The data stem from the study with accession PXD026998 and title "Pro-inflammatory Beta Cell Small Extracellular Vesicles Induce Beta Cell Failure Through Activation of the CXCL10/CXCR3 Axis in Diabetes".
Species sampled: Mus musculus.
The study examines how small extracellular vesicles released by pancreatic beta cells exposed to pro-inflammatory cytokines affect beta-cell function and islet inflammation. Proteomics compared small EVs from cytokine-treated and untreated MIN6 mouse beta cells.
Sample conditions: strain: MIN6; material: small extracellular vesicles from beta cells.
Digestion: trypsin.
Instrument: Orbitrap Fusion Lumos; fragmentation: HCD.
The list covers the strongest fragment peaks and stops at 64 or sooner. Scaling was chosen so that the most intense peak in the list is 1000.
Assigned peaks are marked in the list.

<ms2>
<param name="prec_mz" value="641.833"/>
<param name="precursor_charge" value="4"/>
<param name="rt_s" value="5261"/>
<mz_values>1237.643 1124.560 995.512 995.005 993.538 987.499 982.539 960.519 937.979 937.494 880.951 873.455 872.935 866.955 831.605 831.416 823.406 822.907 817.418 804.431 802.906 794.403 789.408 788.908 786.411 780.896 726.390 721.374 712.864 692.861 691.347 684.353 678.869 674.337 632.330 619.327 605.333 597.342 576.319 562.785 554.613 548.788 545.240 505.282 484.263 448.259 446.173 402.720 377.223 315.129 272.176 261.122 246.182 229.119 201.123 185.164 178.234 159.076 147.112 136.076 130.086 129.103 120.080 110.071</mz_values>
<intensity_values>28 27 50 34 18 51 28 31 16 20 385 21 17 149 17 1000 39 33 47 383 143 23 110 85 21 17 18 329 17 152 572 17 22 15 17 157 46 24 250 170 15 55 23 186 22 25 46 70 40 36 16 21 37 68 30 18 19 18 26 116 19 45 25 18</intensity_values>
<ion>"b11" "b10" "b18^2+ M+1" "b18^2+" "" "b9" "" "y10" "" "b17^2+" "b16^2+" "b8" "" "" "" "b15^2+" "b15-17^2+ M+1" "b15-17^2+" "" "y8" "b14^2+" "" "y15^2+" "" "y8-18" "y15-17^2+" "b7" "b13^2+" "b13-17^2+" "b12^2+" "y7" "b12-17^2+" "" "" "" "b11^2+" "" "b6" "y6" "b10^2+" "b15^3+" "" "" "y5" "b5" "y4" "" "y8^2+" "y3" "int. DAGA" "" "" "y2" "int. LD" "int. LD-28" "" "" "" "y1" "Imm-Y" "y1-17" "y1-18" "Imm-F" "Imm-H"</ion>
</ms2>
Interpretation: RNGVGLEFNHLFGYGVLDAGAMVK [99%]
Molecular formula: C116H178N32O32S; Explained intensity: 87%; Backbone bonds with an ion: 19 of 23; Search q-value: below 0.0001; Taxon: Mus musculus; Neutral mass: 2563.303 Da